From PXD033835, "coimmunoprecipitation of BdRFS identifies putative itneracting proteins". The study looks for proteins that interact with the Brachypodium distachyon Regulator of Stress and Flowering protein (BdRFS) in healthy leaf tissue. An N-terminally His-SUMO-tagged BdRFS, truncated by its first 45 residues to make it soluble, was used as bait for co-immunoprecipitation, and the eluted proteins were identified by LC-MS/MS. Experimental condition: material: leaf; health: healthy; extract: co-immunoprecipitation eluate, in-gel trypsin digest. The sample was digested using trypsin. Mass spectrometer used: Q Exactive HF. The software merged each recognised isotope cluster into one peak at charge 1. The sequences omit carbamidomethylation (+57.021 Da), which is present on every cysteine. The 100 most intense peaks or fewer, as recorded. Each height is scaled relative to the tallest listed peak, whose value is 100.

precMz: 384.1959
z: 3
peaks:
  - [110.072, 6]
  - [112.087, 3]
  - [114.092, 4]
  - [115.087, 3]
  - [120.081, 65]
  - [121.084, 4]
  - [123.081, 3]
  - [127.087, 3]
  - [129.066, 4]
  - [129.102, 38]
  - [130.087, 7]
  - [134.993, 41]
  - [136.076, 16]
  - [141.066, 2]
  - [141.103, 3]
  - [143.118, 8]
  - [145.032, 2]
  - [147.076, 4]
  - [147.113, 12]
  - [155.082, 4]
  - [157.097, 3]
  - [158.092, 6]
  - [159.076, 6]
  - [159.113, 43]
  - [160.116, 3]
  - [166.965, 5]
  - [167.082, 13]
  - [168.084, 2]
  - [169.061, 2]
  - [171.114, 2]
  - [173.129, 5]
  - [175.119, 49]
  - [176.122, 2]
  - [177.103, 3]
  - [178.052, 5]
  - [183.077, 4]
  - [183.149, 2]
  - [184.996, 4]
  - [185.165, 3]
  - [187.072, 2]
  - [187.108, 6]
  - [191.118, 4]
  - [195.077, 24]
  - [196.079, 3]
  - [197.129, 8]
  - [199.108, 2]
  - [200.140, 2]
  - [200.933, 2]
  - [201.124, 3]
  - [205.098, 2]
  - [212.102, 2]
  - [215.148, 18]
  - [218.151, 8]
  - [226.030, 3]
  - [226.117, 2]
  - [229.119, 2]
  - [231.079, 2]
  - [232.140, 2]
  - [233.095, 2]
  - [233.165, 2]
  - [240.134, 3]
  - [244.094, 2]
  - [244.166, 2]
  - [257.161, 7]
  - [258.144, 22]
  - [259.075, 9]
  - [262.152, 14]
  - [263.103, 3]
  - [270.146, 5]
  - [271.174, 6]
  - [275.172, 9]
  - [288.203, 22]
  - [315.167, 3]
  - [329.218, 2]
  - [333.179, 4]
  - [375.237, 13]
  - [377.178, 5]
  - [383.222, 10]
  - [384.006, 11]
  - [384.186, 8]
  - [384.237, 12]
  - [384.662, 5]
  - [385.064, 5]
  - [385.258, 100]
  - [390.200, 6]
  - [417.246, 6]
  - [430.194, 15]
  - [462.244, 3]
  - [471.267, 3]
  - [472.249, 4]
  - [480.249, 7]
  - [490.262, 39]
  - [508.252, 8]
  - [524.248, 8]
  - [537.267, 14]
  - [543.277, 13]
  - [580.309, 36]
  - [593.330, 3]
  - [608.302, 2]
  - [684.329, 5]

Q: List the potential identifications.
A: DAKDIAFDQK (0.99)

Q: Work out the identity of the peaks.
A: 120.081 is imm. F, 129.102 is y1-H2O, 258.144 is y2-NH3, 430.194 is b4, 537.267 is y4, 543.277 is b5, 147.113 is y1, 275.172 is y2, 130.087 is y1-NH3, 257.161 is y2-H2O, 390.200 is y3, 159.076 is a2, 121.084 is imm. F iso1, 315.167 is b3, 169.061 is b2-H2O, 608.302 is y5, 187.072 is b2

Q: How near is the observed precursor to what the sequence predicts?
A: The calculated m/z is 384.1961, so the error is -0.6 ppm.

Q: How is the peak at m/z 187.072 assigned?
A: The m/z 187.072 peak is b2, meaning the first 2 residues (DA), charge 1+.